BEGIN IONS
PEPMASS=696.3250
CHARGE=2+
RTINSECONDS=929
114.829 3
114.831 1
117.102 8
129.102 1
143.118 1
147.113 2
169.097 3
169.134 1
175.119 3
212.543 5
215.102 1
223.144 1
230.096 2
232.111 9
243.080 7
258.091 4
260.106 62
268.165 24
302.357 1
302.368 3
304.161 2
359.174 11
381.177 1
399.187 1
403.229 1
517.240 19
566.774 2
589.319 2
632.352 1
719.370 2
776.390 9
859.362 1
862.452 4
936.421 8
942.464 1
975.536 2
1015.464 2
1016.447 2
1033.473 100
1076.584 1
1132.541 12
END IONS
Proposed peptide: VC(cam)VPC(cam)GSTQVER
Match confidence: high
Mods: carbamidomethylation on C2 and carbamidomethylation on C5
Elemental formula: C55H94N18O20S2
Precursor error: +1.5 ppm
Matched intensity: 76%
Backbone bonds with an ion: 8 of 11
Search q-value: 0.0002
Protein: Cell shape-determining protein MreB (mreB_1, A0A0C9N220)
Organism: Legionella pneumophila
Peptide ends: one end was not made by the enzyme
Stretches of unproven order: V1-C2, S7-Q9
Explained peaks: 175.12 y1 +R; 304.16 y2 +E; 403.23 y3 +V; 719.37 y6 +STQ; 776.39 y7 +G; 936.42 y8 +C(cam); 1033.47 y9 +P; 517.24 y9++; 1132.54 y10 +V; 566.77 y10++; 260.11 b2 +VC(cam); 359.17 b3 +V; 1015.46 y9-H2O; 1016.45 y9-NH3; 232.11 a2; 230.10 int(PC(cam)-CO); 258.09 int(PC(cam))

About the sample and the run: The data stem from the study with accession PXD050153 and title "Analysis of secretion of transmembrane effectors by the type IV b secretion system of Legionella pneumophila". Sample: Legionella pneumophila. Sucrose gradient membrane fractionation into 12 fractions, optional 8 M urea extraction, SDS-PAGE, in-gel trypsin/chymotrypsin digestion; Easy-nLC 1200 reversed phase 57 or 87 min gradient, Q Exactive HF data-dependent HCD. The proteins were cleaved with trypsin. Ion dissociation was performed by HCD.